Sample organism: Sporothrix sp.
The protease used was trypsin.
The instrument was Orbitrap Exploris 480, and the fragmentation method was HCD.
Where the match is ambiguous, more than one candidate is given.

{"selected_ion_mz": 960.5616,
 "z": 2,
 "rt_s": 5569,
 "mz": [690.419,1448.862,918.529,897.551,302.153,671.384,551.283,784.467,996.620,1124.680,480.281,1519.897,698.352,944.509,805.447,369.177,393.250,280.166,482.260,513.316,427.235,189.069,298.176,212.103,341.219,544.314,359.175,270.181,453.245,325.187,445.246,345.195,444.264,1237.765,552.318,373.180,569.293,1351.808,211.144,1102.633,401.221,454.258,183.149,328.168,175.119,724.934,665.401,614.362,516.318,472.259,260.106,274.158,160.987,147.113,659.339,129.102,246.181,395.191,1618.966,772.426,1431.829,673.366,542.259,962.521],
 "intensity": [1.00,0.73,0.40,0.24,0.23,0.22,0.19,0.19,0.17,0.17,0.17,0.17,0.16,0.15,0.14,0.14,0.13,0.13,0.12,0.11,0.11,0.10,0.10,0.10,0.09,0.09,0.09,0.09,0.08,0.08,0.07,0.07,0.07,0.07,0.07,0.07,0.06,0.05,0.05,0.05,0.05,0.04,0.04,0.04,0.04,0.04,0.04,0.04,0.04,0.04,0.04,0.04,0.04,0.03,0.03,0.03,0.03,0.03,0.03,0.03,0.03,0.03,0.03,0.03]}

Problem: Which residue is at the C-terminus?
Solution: The residue is arginine (R).

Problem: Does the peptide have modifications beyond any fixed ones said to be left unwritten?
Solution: The answer is no.

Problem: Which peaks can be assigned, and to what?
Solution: y1 +R at 175.119, y5 at 513.316, y6 +T at 614.362, y7 +G at 671.384, y8 +L at 784.467, y9 +I at 897.551, y10 +V at 996.620, y11 +Q at 1124.680, y12 +L at 1237.765, y13 +N at 1351.808, y14 +P at 1448.862, y14(2+) at 724.934, y15 +A at 1519.897, y16 +V at 1618.966, b2 +MG at 189.069, b3 +I at 302.153, b4 +V at 401.221, b5 +A at 472.259, y14-NH3 at 1431.829, a3 at 274.158, a5 at 444.264, internal GIV at 270.181, internal TPV-H2O at 280.166, internal TPV at 298.176, internal PNL at 325.187, internal LQV at 341.219, internal PNLQ at 453.245, internal PNLQV at 552.318, internal PNLQVI at 665.401

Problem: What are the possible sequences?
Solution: MGIVAPNLQVILGTPVAAR
Confidence in the match: very strong, 99%
Also possible: none found

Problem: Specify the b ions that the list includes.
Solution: b2, b3, b4 and b5.